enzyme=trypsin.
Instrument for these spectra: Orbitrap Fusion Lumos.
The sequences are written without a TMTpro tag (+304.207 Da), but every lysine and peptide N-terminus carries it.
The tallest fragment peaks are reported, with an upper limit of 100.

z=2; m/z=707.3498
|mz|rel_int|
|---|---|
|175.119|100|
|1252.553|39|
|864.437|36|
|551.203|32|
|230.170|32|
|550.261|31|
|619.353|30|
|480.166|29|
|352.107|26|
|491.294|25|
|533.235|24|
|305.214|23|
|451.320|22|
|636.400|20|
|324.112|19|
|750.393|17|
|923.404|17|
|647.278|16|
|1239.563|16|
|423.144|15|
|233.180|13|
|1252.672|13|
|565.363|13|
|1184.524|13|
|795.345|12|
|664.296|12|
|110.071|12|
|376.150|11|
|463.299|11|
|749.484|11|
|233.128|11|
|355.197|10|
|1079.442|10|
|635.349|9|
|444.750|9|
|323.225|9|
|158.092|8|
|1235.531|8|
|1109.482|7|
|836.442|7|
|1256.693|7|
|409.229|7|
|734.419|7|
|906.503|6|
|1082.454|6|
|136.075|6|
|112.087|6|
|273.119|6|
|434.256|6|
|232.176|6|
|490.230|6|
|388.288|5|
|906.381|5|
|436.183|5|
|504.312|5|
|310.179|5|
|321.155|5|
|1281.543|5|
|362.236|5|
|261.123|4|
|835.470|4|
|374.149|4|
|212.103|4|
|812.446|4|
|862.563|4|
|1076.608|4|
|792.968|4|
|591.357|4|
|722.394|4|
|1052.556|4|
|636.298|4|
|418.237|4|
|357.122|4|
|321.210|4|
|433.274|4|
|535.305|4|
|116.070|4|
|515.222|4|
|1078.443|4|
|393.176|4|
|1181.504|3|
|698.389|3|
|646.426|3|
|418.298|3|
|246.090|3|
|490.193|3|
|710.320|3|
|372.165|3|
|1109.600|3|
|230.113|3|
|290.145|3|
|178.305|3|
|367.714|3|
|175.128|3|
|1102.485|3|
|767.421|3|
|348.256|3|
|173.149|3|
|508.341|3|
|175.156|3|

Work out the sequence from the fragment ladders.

The 2+ precursor at m/z 707.3498 corresponds to a neutral mass of 1412.685 Da.

The y series is read from the C-terminus and starts from water plus a proton (19.018):
y1 175.119: +156.101 = R
y2 290.145: +115.026 = D
y4 550.261: +260.116 = a mass that would fit L/I + M(+15.99), or P + Y
y6 795.345: +245.084 = a mass that would fit M + N
y7 923.404: +128.059 = Q
How far from the last y ion to MH+? 490.29 = W with the terminal +304.21

The b series goes from the N-terminus, and its starting value is a proton (1.007):
b1 491.294: +490.287 = W with the terminal +304.21
b2 619.353: +128.059 = Q
b3 750.393: +131.040 = M
b4 864.437: +114.044 = N

From these steps alone: WQMN<260.116>DR.

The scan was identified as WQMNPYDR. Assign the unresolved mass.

PY accounts for the 260.116 gap (calc. 260.116).
Total: 1412.683 Da calculated, 1412.685 Da from the precursor.

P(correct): 0.99
Interpreted peaks: 112.087 is imm. R-NH3, 136.075 is imm. Y, 158.092 is y1-NH3, 175.119 is y1, 273.119 is y2-NH3, 290.145 is y2, 305.214 is tag ion, 374.149 is QMN internal, 376.150 is PYD internal, 436.183 is y3-NH3, 463.299 is a1, 490.193 is NPYD internal, 491.294 is b1, 533.235 is y4-NH3, 550.261 is y4, 591.357 is a2, 619.353 is b2, 647.278 is y5-NH3, 722.394 is a3, 750.393 is b3, 795.345 is y6, 836.442 is a4, 864.437 is b4, 906.381 is y7-NH3, 923.404 is y7